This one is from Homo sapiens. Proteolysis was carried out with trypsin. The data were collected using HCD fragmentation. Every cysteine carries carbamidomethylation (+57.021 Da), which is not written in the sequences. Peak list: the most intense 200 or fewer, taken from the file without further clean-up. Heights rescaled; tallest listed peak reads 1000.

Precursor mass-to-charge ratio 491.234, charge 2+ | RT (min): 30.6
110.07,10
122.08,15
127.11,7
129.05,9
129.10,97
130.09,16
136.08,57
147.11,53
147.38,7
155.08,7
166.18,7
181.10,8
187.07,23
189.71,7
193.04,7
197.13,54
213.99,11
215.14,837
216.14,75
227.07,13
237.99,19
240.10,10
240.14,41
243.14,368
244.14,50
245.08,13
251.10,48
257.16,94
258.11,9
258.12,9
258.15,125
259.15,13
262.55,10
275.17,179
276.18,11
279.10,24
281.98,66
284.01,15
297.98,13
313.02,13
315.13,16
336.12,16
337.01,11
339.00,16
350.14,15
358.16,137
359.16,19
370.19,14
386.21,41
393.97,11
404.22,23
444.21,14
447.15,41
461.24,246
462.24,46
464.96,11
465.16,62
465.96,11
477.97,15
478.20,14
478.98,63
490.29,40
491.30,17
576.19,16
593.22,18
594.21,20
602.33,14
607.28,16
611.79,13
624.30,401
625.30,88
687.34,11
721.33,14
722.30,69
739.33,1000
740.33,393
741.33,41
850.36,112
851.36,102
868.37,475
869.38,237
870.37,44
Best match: LEDYGEQK
Probability: 99%
Modified residues: none | Elemental formula: C42H64N10O17 | Calculated mass: 980.4451 Da | Backbone bonds with an ion: 7 of 7 | Measured neutral mass: 980.453 Da | Order taken from the database: none
Peak labels: 129.10 -> y_1-H2O, 130.09 -> y_1-NH3, 136.08 -> Imm-Y, 147.11 -> y_1, 187.07 -> GE internal, 215.14 -> a_2, 216.14 -> a_2 iso1, 227.07 -> ED-H2O internal, 240.10 -> EQ-H2O internal, 243.14 -> b_2, 244.14 -> b_2 iso1, 245.08 -> ED internal, 251.10 -> DY-CO internal, 257.16 -> y_2-H2O, 258.11 -> EQ internal, 258.15 -> y_2-NH3, 259.15 -> y_2-NH3 iso1, 275.17 -> y_2, 276.18 -> y_2 iso1, 279.10 -> DY internal, 315.13 -> GEQ internal, 336.12 -> DYG internal, 350.14 -> YGE internal, 358.16 -> b_3, 359.16 -> b_3 iso1, 386.21 -> y_3-H2O, 404.22 -> y_3, 444.21 -> y_4-NH3, 461.24 -> y_4, 462.24 -> y_4 iso1, 465.16 -> EDYG internal, 478.20 -> YGEQ internal, 607.28 -> y_5-NH3, 624.30 -> y_5, 625.30 -> y_5 iso1, 722.30 -> y_6-NH3, 739.33 -> y_6, 740.33 -> y_6 iso1, 741.33 -> y_6 iso2, 850.36 -> y_7-H2O, 851.36 -> y_7-H2O iso1, 868.37 -> y_7, 869.38 -> y_7 iso1, 870.37 -> y_7 iso2